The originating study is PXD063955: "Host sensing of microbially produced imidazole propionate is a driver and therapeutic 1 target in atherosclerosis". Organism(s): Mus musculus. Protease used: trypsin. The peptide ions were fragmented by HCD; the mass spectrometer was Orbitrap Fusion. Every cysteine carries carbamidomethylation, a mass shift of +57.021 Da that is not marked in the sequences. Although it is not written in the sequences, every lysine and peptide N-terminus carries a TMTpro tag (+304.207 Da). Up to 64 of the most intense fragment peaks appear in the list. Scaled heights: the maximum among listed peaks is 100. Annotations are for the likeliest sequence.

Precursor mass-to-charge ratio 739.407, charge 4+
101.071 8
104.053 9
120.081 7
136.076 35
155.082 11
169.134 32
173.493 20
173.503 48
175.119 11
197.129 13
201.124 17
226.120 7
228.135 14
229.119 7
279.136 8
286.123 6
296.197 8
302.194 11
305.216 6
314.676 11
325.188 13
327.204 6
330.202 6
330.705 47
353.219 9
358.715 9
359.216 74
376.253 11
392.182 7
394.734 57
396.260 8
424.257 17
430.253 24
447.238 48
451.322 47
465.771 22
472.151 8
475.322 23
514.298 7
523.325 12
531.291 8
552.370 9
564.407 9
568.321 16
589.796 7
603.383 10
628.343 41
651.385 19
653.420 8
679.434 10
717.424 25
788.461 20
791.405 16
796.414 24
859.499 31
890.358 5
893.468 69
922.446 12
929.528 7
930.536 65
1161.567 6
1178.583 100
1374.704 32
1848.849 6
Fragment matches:
y1 +R: 175.119
y5: 568.321
y7 +PM: 796.414
y8 +P: 893.468
y8 2+: 447.238
y11 +PGM: 1178.583
y11 2+: 589.796
y13 +PV: 1374.704
b1 +A: 376.253
b2 +V: 475.322
b3 +Q: 603.383
b5 +GG: 717.424
b6 +A: 788.461
b7 +A: 859.499
b8 +A: 930.536
y11-NH3: 1161.567
VGA internal: 228.135
PGM internal: 286.123
PVV internal: 296.197
VQP internal: 325.188
VVGA internal: 327.204
PVVG internal: 353.219
VQPV internal: 424.257
PVVGAV internal: 523.325
imm Q: 101.071
imm M: 104.053
intact tag: 305.216
Sequence: AVQGGAAAPVVGAVQPVPGMPPMPQAPR, probability 90%
PTMs: only the fixed ones
Monoisotopic mass: 2953.5955 Da
Observed mass: 2953.599 Da
Residues the ladder does not order: P9-Q15, P16-V17, P18-M20, P22-M23, P24-P27